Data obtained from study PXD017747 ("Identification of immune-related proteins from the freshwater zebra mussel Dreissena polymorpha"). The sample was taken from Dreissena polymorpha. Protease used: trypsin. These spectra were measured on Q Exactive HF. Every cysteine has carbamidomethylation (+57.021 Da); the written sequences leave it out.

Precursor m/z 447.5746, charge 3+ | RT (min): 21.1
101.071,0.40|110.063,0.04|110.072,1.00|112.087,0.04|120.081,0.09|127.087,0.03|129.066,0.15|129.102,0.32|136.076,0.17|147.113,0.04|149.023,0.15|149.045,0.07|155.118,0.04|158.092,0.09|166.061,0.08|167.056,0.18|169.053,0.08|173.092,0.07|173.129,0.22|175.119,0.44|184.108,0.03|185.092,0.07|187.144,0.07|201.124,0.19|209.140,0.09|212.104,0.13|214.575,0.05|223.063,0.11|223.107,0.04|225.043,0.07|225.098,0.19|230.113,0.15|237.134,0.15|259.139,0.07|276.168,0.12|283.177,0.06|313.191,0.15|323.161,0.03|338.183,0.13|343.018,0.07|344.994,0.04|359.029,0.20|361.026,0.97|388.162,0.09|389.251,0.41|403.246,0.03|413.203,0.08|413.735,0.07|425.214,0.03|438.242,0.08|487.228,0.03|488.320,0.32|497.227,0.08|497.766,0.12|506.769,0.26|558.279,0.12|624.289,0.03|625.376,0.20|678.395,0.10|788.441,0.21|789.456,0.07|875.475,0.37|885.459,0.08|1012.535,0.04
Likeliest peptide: GATVHSYHVITR [0.99]
Modified residues: none; Chemical formula: C59H93N19O17; Monoisotopic mass: 1339.6997 Da; Precursor error: +1.7 ppm; Explained intensity: 63%; Backbone bonds with an ion: 10 of 11; Source protein: Cathepsin L (DPMN_031293, A0A9D4RHW8); Residues: 250-261; Taxon: Dreissena polymorpha; Neutral mass: 1339.702 Da
Fragment assignments:
101.071,0.40 a2|110.063,0.04 n/a|110.072,1.00 imm(H)|112.087,0.04 imm(R-NH3)|120.081,0.09 n/a|127.087,0.03 n/a|129.066,0.15 b2|129.102,0.32 n/a|136.076,0.17 imm(Y)|147.113,0.04 n/a|149.023,0.15 n/a|149.045,0.07 n/a|155.118,0.04 n/a|158.092,0.09 y1-NH3|166.061,0.08 n/a|167.056,0.18 n/a|169.053,0.08 n/a|173.092,0.07 internal-AT|173.129,0.22 internal-TV-CO|175.119,0.44 y1|184.108,0.03 n/a|185.092,0.07 n/a|187.144,0.07 n/a|201.124,0.19 internal-TV|209.140,0.09 internal-VH-CO|212.104,0.13 b3-H2O|214.575,0.05 n/a|223.063,0.11 n/a|223.107,0.04 n/a|225.043,0.07 n/a|225.098,0.19 internal-HS|230.113,0.15 b3|237.134,0.15 internal-VH|259.139,0.07 y2-NH3|276.168,0.12 y2|283.177,0.06 n/a|313.191,0.15 y5 2+|323.161,0.03 n/a|338.183,0.13 internal-TVH|343.018,0.07 n/a|344.994,0.04 n/a|359.029,0.20 n/a|361.026,0.97 n/a|388.162,0.09 internal-HSY|389.251,0.41 y3|403.246,0.03 n/a|413.203,0.08 n/a|413.735,0.07 n/a|425.214,0.03 internal-TVHS|438.242,0.08 y7 2+|487.228,0.03 internal-VHSY|488.320,0.32 y4|497.227,0.08 n/a|497.766,0.12 y8-H2O 2+|506.769,0.26 y8 2+|558.279,0.12 n/a|624.289,0.03 n/a|625.376,0.20 y5|678.395,0.10 n/a|788.441,0.21 y6|789.456,0.07 n/a|875.475,0.37 y7|885.459,0.08 n/a|1012.535,0.04 y8